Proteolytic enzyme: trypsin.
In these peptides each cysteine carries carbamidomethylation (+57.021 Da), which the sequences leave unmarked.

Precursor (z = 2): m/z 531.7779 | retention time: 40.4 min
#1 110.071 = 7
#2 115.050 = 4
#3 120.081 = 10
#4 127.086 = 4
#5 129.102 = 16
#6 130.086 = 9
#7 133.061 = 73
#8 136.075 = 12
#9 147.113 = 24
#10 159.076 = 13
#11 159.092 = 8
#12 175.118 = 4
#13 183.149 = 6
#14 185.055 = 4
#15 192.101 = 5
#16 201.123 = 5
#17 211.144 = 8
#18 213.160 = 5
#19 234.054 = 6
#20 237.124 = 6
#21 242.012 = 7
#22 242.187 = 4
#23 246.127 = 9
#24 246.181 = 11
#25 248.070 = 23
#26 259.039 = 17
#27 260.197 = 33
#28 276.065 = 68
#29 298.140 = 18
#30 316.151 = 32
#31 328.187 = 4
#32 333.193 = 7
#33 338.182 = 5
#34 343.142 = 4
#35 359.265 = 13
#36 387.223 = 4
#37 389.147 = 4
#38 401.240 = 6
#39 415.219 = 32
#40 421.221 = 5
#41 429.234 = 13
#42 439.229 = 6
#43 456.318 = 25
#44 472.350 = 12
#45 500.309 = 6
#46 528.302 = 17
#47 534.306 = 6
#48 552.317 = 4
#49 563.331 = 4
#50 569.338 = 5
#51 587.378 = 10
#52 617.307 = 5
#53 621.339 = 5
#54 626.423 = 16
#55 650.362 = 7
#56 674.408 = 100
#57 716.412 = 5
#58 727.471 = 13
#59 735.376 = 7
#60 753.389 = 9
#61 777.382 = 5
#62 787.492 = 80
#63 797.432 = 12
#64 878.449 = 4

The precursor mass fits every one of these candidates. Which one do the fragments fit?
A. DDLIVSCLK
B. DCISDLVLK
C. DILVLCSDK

Choice B (DCISDLVLK). Per candidate, the matched b and y ions number 2 for A, 9 for B and 1 for C.

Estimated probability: 99%
Peak assignments: [(674.408, "y6"), (787.492, "y7"), (276.065, "b2"), (260.197, "y2"), (415.219, "internal SDLV"), (316.151, "internal ISD"), (147.113, "y1"), (248.070, "a2"), (298.140, "internal ISD-H2O"), (129.102, "y1-H2O"), (359.265, "y3"), (429.234, "internal ISDL"), (472.350, "y4"), (587.378, "y5"), (130.086, "y1-NH3"), (213.160, "internal LV"), (328.187, "internal DLV"), (389.147, "b3"), (242.187, "y2-H2O")]
Probable co-eluting peptide: SLHTISNLTGIPIVK (3+, m/z 531.65): b2 201.123, y2 246.181, b3 338.182, b4 439.229, y4 456.318, b5 552.317, y6 626.423, y7 727.471, b7 753.389